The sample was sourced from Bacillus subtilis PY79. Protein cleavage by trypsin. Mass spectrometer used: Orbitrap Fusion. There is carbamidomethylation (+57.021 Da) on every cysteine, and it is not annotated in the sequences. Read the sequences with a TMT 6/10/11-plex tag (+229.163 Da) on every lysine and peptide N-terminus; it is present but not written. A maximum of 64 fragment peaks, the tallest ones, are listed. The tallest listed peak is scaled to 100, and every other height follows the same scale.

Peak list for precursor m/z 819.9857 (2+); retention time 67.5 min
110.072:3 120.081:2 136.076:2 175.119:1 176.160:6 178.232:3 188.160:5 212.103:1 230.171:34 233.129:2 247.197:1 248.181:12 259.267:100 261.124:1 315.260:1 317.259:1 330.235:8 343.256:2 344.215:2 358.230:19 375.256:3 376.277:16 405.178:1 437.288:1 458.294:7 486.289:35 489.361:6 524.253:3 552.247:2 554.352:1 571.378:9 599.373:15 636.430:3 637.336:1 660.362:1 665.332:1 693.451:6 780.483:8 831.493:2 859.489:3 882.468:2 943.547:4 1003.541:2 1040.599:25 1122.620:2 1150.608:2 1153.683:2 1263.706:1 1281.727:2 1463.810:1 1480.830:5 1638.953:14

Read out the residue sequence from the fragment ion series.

Precursor at m/z 819.9857 and 2+, hence neutral mass 1637.957 Da.

With water plus a proton (19.018) as the starting point, the y ladder from the C-terminus reads:
y1 376.277: +357.259 = K(+229.16)
y2 489.361: +113.084 = L/I
y3 636.430: +147.069 = F
y4 693.451: +57.021 = G
y5 780.483: +87.032 = S
y6 943.547: +163.064 = Y
y7 1040.599: +97.052 = P
y8 1153.683: +113.084 = L/I
From the final y ion to the full peptide (MH+): 485.28 = a gap consistent with Q + Q, after taking off the terminal +229.16

b ions read from the N-terminal end; the starting point is a proton (1.007):
b1 358.230: +357.223 = Q with the terminal +229.16
b2 486.289: +128.059 = Q
b3 599.373: +113.084 = L/I
b5 859.489: +260.116 = tentatively L/I + M(+15.99), or P + Y, order unknown
b7 1003.541: +144.052 = tentatively G + S, order unknown
b8 1150.608: +147.067 = F
b9 1263.706: +113.098 = L/I
Beyond the last b ion, up to the whole peptide (MH+, less water): 357.25 = K(+229.16)

Answer: the peptide is QQLPYSGFIK, with calculated mass 1637.955 Da. These steps cannot tell L from I.

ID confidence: 99%
Annotated peaks:
120.081  imm(F)
136.076  imm(Y)
230.171  tag ion
233.129  int PY-CO
261.124  int PY
330.235  a1
358.230  b1
376.277  y1
405.178  int PYSG
458.294  a2
486.289  b2
489.361  y2
552.247  int PYSGF
571.378  a3
599.373  b3
636.430  y3
665.332  int PYSGFI
693.451  y4
780.483  y5
831.493  a5
859.489  b5
943.547  y6
1003.541  b7
1040.599  y7
1122.620  a8
1150.608  b8
1153.683  y8
1263.706  b9